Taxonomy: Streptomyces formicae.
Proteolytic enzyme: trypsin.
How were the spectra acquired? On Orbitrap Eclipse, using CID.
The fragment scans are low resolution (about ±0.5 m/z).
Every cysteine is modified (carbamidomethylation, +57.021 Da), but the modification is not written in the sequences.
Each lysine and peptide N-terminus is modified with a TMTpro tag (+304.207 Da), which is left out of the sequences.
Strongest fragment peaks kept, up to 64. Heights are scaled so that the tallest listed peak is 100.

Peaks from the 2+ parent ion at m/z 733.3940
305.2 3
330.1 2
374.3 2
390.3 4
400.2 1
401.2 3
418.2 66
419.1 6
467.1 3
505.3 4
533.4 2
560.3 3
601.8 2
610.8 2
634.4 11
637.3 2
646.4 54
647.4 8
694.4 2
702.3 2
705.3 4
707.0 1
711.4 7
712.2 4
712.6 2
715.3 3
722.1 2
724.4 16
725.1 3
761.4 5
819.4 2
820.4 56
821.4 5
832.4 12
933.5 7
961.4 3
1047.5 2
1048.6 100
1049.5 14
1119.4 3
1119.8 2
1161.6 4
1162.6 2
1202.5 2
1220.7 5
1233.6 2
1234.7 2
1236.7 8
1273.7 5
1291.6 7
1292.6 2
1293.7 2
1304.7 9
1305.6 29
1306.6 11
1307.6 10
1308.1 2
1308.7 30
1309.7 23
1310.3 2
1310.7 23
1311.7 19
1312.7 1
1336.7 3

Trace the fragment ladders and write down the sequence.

A neutral mass of 1464.773 Da follows from the precursor at m/z 733.3940 with charge 2+.

y series, C-terminal end first, starting from the mass of water plus a proton (19.018):
y 418.2: +399.2 = a gap, not read here
y 533.4: +115.2 = D
y 646.4: +113.0 = L/I
y 761.4: +115.0 = D
y 832.4: +71.0 = A
y 961.4: +129.0 = E
Delta mass, final y ion to intact peptide (MH+): 504.4 = a gap, perhaps A + E, or L/I + S, or T + V, after taking off the terminal +304.21

b ions read from the N-terminal end; the starting point is a proton (1.007):
b2 505.3: +504.3 = a gap, perhaps A + E, or L/I + S, or T + V, after taking off the terminal +304.21
b3 634.4: +129.1 = E
b4 705.3: +70.9 = A
b5 820.4: +115.1 = D
b6 933.5: +113.1 = L/I
b 1119.4: +185.9 = a gap, perhaps W, or A + D, or E + G, or S + V
b 1220.7: +101.3 = T
b 1291.6: +70.9 = A
The gap from the last b ion to the whole peptide (MH+, less water) is 156.2, which corresponds to R

Between the cleavages of b 1119.4 and y 418.2, by the precursor mass: 70.8 = A

Result: [504.3]EADLDATAR, incomplete where a mass is shown. L stands for leucine or isoleucine, which have the same mass.

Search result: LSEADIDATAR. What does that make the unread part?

The gap of 504.3 is [TMTpro]-LS, calculated 504.323.
The peptide's calculated mass is 1464.774 Da.

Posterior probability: 0.99
Peaks accounted for: 330.1 -> y3-17, 390.3 -> a1, 401.2 -> y4-17, 418.2 -> y4, 419.1 -> y4 13C, 505.3 -> b2, 533.4 -> y5, 634.4 -> b3, 646.4 -> y6, 647.4 -> y6 13C, 705.3 -> b4, 724.4 -> parent-18^2+, 761.4 -> y7, 820.4 -> b5, 821.4 -> b5 13C, 832.4 -> y8, 933.5 -> b6, 961.4 -> y9, 1048.6 -> y10 or b7, 1119.4 -> b8, 1220.7 -> b9, 1273.7 -> b10-18, 1291.6 -> b10, 1292.6 -> b10 13C